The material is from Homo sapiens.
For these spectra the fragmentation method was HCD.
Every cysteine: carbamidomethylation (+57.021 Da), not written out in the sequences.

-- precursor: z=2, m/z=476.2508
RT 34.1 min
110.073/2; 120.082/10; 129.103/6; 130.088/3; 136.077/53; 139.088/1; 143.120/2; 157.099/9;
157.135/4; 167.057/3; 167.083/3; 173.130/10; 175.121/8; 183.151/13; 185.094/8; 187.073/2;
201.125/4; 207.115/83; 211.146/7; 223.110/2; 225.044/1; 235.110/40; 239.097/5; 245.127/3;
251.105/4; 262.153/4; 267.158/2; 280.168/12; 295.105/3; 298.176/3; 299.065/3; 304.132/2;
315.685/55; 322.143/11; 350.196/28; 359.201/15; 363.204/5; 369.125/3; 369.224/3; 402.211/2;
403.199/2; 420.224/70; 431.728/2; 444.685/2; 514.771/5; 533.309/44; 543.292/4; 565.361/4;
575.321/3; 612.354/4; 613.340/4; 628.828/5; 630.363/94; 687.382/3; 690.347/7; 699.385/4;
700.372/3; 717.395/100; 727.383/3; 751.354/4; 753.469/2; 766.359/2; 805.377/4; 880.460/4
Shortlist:
1. AYSPLGTSR, probability 0.99
Mods: none; Elemental formula: C41H66N12O14; Precursor error: +5.1 ppm; Intensity explained: 87%; Bond coverage: 8 of 8; Protein: Aldo-keto reductase family 1 member D1 (AKR1D1, P51857); Protein's organism: Homo sapiens; Measured neutral mass: 950.487 Da; Stretches of unproven order: none
Labelled peaks:
imm Y 136.077
internal SP-CO 157.099
internal SP-H2O 167.083
y1 175.121
internal PL-CO 183.151
internal SP 185.094
a2 207.115
internal PL 211.146
internal YS-CO 223.110
b2 235.110
y2-NH3 245.127
internal YS 251.105
y2 262.153
y5++ 267.158
internal SPL-H2O 280.168
internal SPL 298.176
b3-H2O 304.132
y6++ 315.685
b3 322.143
y7-H2O++ 350.196
y7++ 359.201
y3 363.204
y4-H2O 402.211
y4-NH3 403.199
y4 420.224
y8-H2O++ 431.728
y5 533.309
y6-H2O 612.354
y6-NH3 613.340
y6 630.363
b7 690.347
y7-H2O 699.385
y7-NH3 700.372
y7 717.395
y8 880.460